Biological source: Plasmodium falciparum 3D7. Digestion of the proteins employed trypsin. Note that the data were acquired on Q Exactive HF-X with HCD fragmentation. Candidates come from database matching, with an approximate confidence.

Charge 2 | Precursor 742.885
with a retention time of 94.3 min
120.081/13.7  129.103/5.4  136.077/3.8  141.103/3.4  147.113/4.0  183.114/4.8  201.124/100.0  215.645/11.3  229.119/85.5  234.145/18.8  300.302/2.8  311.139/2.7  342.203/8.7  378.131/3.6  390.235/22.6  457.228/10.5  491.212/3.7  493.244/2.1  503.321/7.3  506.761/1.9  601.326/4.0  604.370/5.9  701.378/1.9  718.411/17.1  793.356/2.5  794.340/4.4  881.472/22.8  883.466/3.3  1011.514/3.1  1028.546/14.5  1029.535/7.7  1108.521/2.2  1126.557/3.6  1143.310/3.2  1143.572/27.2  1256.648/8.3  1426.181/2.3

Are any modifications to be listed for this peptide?
None to report.

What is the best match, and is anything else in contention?
DLLDFYNTLGVSK - 99%

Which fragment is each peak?
147.113 = y1 +K; 234.145 = y2 +S; 390.235 = y4 +GV; 503.321 = y5 +L; 604.370 = y6 +T; 718.411 = y7 +N; 881.472 = y8 +Y; 1028.546 = y9 +F; 1143.572 = y10 +D; 1256.648 = y11 +L; 229.119 = b2 +DL; 342.203 = b3 +L; 457.228 = b4 +D; 129.103 = y1-H2O; 701.378 = y7-NH3; 1011.514 = y9-NH3; 1126.557 = y10-NH3; 201.124 = a2; 311.139 = int(FY); 120.081 = immonium F; 136.077 = immonium Y